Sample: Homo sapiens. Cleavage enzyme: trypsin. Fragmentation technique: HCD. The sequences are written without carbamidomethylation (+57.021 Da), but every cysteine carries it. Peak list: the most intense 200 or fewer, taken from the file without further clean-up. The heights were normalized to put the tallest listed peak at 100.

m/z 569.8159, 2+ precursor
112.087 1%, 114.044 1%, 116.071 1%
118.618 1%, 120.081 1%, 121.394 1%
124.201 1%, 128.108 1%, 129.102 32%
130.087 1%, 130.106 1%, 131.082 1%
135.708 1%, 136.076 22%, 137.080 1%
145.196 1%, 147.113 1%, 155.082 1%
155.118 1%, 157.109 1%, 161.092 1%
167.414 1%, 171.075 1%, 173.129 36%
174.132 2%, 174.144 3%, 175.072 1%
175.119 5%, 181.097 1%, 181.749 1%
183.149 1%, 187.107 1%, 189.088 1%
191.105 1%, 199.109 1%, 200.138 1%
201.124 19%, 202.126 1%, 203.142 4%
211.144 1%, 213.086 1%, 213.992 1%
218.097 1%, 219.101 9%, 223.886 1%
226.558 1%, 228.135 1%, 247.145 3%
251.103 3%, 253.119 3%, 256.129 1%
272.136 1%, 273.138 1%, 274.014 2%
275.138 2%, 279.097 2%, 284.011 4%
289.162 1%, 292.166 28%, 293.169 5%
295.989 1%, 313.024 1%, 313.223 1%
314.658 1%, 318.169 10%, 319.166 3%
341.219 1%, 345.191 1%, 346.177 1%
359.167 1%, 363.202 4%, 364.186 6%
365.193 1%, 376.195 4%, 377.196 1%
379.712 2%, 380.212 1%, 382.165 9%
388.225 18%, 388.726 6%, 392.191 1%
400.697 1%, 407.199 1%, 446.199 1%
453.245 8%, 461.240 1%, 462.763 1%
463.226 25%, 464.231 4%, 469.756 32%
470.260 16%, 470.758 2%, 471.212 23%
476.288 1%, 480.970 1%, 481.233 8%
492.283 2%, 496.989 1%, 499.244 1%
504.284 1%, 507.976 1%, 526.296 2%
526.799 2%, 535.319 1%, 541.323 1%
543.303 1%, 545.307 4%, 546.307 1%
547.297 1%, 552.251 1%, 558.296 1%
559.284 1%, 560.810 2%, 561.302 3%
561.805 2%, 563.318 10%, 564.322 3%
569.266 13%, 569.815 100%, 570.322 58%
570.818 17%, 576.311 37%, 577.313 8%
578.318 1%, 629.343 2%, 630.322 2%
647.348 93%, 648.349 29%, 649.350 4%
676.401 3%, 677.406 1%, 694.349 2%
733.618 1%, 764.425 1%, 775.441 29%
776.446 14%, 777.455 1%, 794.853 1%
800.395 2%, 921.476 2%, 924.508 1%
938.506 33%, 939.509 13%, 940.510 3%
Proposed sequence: SIYKAISSNR (almost certain)
Mods: none; Mass error: +2.7 ppm; Matched intensity: 80%; Bond coverage: 9 of 9; Measured neutral mass: 1137.617 Da; Order not fixed by the main ion series: none
Annotated peaks: 112.087 is R-17 immonium; 136.076 is Y immonium; 137.080 is Y immonium+i; 157.109 is y1-18; 173.129 is a2; 174.132 is a2+i; 175.072 is internal-SS; 175.119 is y1; 200.138 is internal-KA; 201.124 is b2; 202.126 is b2+i; 272.136 is y2-17; 289.162 is y2; 292.166 is internal-YK; 293.169 is internal-YK+i; 313.223 is internal-KAI; 346.177 is b3-18; 359.167 is y3-17; 363.202 is internal-YKA; 364.186 is b3; 365.193 is b3+i; 376.195 is y3; 377.196 is y3+i; 379.712 is y7-17^2; 380.212 is y7-17^2+i; 388.225 is y7^2; 388.726 is y7^2+i; 446.199 is y4-17; 461.240 is y8-17^2; 463.226 is y4; 464.231 is y4+i; 469.756 is y8^2; 470.260 is y8^2+i; 470.758 is y8^2+2i; 476.288 is internal-IYKA; 492.283 is b4; 526.296 is y9^2; 526.799 is y9^2+i; 545.307 is b5-18; 546.307 is b5-18+i; 558.296 is y5-18; 559.284 is y5-17; 560.810 is precursor-18^2; 561.302 is precursor-17^2; 561.805 is precursor-17^2+i; 563.318 is b5; 564.322 is b5+i; 569.815 is precursor^2; 570.322 is precursor^2+i; 570.818 is precursor^2+2i; 576.311 is y5; 577.313 is y5+i; 578.318 is y5+2i; 629.343 is y6-18; 630.322 is y6-17; 647.348 is y6; 648.349 is y6+i; 649.350 is y6+2i; 676.401 is b6; 677.406 is b6+i; 775.441 is y7; 776.446 is y7+i; 777.455 is y7+2i; 921.476 is y8-17; 938.506 is y8; 939.509 is y8+i; 940.510 is y8+2i